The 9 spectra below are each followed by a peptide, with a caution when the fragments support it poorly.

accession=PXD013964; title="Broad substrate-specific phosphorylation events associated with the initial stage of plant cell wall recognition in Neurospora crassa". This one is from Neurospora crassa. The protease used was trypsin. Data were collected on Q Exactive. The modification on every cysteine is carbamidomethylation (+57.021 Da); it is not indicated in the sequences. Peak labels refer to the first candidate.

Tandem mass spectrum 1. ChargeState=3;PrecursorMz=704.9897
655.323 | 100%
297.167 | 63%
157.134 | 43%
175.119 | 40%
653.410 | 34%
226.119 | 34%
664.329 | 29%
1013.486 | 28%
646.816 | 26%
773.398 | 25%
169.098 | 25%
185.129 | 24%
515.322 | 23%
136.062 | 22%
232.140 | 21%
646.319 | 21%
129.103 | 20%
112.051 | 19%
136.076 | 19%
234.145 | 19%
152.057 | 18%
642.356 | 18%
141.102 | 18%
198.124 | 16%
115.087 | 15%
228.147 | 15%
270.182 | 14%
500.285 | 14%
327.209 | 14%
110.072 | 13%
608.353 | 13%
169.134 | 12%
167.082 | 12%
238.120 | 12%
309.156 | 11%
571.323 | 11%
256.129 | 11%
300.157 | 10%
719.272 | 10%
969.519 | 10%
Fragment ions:
y2 +SK: 234.145
y5 +PAL: 515.322
b2 +LA: 185.129
b3 +D: 300.157
y1-H2O: 129.103
a2: 157.134
immonium H: 110.072
Peptide candidates:
1) LADAGDHPGSPPSASAS[Phospho]PALSK: 0.20
2) LADAGDHPGSPPSAS[Phospho]ASPALSK: 0.05
3) LADAGDHPGS[Phospho]PPSASASPALSK: 0.05
4) something else: 0.70
Same sequence; the site is what is uncertain.
Observed mass: 2111.947 Da

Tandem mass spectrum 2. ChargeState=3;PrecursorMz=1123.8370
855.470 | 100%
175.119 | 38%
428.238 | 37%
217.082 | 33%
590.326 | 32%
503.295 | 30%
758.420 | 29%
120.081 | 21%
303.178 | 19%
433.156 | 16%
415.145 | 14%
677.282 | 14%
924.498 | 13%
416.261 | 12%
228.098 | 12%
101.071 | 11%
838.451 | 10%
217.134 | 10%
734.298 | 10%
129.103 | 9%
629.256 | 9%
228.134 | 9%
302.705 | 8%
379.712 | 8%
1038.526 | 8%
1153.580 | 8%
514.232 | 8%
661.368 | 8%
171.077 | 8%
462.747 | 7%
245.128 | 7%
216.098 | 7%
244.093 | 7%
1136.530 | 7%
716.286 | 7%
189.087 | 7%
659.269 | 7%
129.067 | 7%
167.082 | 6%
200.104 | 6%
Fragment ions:
y1 +R: 175.119
y2 +Q: 303.178
y3 +L: 416.261
y4 +S: 503.295
y5 +S: 590.326
y6 +A: 661.368
y7 +P: 758.420
y7 2+: 379.712
y8 +P: 855.470
y8 2+: 428.238
b2 +TD: 217.082
b4 +TD: 433.156
b6 +PF: 677.282
b7 +G: 734.298
y8-NH3: 838.451
y9-H3PO4: 924.498
y9-H3PO4 2+: 462.747
y10-H3PO4: 1038.526
b4-H2O: 415.145
b6-H2O: 659.269
b7-H2O: 716.286
a2: 189.087
internal GA: 129.067
internal AQ: 200.104
internal GSA: 216.098
internal PF-CO: 217.134
internal LGG: 228.134
internal QD: 244.093
internal PF: 245.128
internal PFGPD: 514.232
internal PFGPDD: 629.256
immonium Q: 101.071
immonium F: 120.081
Peptide candidates:
1) TDTDPFGPDDSLTGSAILGGAQDNS[Phospho]PPASSLQR at M+2: 0.90
PTMs: phosphorylation on S25
Monoisotopic mass: 3366.4889 Da
Intensity explained: 91%
Bond coverage: 12 of 32
Observed mass: 3368.489 Da (M+2 peak)

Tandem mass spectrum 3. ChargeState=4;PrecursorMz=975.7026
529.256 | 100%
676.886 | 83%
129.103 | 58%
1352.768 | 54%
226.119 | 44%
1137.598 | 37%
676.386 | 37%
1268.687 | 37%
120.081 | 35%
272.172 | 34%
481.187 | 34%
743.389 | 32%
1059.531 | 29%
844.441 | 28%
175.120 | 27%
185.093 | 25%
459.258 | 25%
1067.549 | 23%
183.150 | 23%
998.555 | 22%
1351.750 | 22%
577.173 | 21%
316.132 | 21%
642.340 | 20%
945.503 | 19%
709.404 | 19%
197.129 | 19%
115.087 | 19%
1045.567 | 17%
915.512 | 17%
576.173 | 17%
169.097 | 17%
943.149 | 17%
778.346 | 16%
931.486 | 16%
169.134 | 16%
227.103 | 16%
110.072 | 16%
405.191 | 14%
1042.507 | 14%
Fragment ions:
y1 +R: 175.120
y2 +P: 272.172
y4 +PC: 529.256
y5 +L: 642.340
y6 +T: 743.389
y7 +T: 844.441
y9 +NT: 1059.531
b7: 709.404
b11: 1137.598
y9-NH3: 1042.507
Peptide candidates:
1) RLPPSASPETTPPS[Phospho]PSPEKEDTDETINTTTLPCPR at M+1: 0.40
2) RLPPSASPETTPPSPS[Phospho]PEKEDTDETINTTTLPCPR at M+1: 0.35
3) RLPPSASPETTPPSPSPEKEDTDET[Phospho]INTTTLPCPR at M+1: 0.05
4) something else: 0.20
Same sequence; the site is what is uncertain.
Observed mass: 3898.781 Da (M+1 peak)

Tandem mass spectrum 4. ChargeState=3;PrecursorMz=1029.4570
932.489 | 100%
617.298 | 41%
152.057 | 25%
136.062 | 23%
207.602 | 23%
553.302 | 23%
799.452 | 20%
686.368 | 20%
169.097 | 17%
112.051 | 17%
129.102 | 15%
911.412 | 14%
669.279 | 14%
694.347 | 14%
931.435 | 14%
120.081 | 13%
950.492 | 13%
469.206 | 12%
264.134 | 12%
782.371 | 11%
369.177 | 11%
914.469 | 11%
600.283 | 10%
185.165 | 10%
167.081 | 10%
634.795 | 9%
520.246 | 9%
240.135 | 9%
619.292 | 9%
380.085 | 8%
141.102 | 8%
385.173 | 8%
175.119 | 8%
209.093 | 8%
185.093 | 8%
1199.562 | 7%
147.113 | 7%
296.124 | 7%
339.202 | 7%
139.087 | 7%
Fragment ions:
y1 +K: 147.113
y4 +PM[Oxidation]E: 520.246
y5 +P: 617.298
y11: 1199.562
y11 2+: 600.283
y1-H2O: 129.102
y5-CH4SO: 553.302
y12-H3PO4 2+: 634.795
a2: 185.165
Peptide candidates:
1) VIPAAGGDAEIEPSEAPDS[Phospho]PPATSEPPM[Oxidation]EK at M+1: 0.55
2) something else: 0.45
Observed mass: 3085.349 Da (M+1 peak)

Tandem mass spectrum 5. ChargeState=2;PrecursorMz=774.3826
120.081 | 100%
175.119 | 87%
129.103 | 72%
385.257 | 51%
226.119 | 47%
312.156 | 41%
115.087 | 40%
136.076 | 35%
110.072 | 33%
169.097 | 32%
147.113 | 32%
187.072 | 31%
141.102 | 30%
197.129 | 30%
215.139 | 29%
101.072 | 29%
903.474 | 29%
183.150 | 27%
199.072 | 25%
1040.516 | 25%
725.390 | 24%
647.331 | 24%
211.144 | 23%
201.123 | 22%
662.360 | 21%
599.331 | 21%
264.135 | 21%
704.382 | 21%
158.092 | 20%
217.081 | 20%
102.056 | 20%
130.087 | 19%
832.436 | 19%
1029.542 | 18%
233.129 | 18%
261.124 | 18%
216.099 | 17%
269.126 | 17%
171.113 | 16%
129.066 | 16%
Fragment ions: nothing assigned
Peptide candidates: none found
Observed mass: 1546.751 Da

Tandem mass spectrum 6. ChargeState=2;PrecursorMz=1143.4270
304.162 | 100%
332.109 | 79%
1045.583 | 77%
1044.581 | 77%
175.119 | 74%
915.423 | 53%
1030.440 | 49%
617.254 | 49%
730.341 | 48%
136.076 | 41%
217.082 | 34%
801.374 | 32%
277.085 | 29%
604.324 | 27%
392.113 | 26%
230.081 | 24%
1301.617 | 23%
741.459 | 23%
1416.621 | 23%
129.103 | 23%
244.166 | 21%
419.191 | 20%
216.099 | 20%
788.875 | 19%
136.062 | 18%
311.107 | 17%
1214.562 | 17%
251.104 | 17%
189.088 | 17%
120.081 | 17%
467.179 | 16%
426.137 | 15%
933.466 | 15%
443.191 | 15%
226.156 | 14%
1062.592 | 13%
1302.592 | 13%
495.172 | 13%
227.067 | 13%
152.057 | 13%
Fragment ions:
y1 +R: 175.119
y2 +E: 304.162
y3 +D: 419.191
b2 +SE: 217.082
b3 +D: 332.109
b4 +Y: 495.172
y5-H3PO4: 617.254
y6-H3PO4: 730.341
y7-H3PO4: 801.374
y8-H3PO4: 915.423
y9-H3PO4: 1030.440
y11-H3PO4: 1214.562
y13-H3PO4: 1416.621
a2: 189.088
a4: 467.179
internal M[Oxidation]E: 277.085
internal YM[Oxidation]: 311.107
internal M[Oxidation]ED: 392.113
immonium Y: 136.076
Peptide candidates:
1) SEDYM[Oxidation]EDSALDNALS[Phospho]EDER at M+1: 0.99
PTMs: oxidation on M5 and phosphorylation on S15
Monoisotopic mass: 2283.8362 Da
Intensity explained: 60%
Bond coverage: 6 of 18
Observed mass: 2284.839 Da (M+1 peak)

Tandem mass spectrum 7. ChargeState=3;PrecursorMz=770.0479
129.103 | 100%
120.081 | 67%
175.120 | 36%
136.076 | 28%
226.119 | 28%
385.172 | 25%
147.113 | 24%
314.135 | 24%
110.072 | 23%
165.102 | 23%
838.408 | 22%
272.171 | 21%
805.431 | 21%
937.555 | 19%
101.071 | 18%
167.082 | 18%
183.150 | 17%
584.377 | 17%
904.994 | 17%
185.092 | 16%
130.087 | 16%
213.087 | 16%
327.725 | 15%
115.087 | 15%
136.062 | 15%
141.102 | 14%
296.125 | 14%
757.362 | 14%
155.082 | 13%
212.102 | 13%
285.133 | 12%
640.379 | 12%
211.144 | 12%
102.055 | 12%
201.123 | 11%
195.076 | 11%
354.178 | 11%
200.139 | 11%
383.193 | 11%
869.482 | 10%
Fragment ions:
y1 +R: 175.120
y2 +P: 272.171
y6: 640.379
b7: 757.362
immonium Q: 101.071
immonium H: 110.072
immonium Y: 136.076
Peptide candidates:
1) TGVHYAQPYLTPATS[Phospho]PLSAPR at M+1: 0.20
2) TGVHYAQPYLT[Phospho]PATSPLSAPR at M+1: 0.20
3) something else: 0.60
Same sequence; the site is what is uncertain.
Observed mass: 2307.122 Da (M+1 peak)

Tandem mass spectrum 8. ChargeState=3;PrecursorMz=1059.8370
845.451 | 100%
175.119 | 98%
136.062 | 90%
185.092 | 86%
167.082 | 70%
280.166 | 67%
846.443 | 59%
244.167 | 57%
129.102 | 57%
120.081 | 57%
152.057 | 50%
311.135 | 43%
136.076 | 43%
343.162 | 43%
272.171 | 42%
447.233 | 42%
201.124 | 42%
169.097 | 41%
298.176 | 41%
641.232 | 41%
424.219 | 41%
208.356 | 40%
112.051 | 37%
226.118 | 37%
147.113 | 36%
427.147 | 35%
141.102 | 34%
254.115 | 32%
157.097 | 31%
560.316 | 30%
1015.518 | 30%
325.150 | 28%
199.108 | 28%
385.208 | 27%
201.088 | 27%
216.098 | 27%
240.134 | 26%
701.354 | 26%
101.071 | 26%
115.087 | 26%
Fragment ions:
y1 +R: 175.119
y4 +SAN: 447.233
y5 +L: 560.316
y8 +PST: 845.451
y10-H3PO4: 1015.518
b4-H2O: 311.135
b5-H2O: 424.219
internal PSL-H2O: 280.166
internal PSL: 298.176
internal PSSA: 343.162
internal SPSL: 385.208
immonium Q: 101.071
Peptide candidates:
1) GSPSLSTSQPSSAISPLSPSGHTS[Phospho]PSTLSANR at M+2: 0.45
2) GSPSLSTSQPSSAISPLSPSGHT[Phospho]SPSTLSANR at M+2: 0.10
3) something else: 0.45
Same sequence; the site is what is uncertain.
Observed mass: 3176.489 Da (M+2 peak)

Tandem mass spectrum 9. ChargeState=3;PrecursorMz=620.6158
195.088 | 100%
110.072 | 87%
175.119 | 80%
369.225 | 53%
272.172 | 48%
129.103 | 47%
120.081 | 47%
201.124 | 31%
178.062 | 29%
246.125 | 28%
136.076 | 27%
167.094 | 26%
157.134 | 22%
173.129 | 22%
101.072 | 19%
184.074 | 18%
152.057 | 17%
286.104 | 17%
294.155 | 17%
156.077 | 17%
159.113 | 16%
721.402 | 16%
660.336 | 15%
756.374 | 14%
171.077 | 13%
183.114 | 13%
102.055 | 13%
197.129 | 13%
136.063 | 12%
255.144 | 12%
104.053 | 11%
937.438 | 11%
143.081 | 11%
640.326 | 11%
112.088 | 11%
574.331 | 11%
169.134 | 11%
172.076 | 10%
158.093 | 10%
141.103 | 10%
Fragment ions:
y1 +R: 175.119
y2 +P: 272.172
y3 +P: 369.225
b2 +GH: 195.088
b3 +V: 294.155
y1-NH3: 158.093
y2-NH3: 255.144
y6-H3PO4: 640.326
a2: 167.094
internal VT-CO: 173.129
internal VT-H2O: 183.114
internal VT: 201.124
immonium M: 104.053
immonium H: 110.072
immonium R-NH3: 112.088
Peptide candidates:
1) GHVTSTNVTSHGMT[Phospho]PPR at M+1: 0.40
2) GHVTSTNVTS[Phospho]HGMTPPR at M+1: 0.05
3) GHVTSTNVT[Phospho]SHGMTPPR at M+1: 0.05
4) something else: 0.50
Same sequence; the site is what is uncertain.
Observed mass: 1858.826 Da (M+1 peak)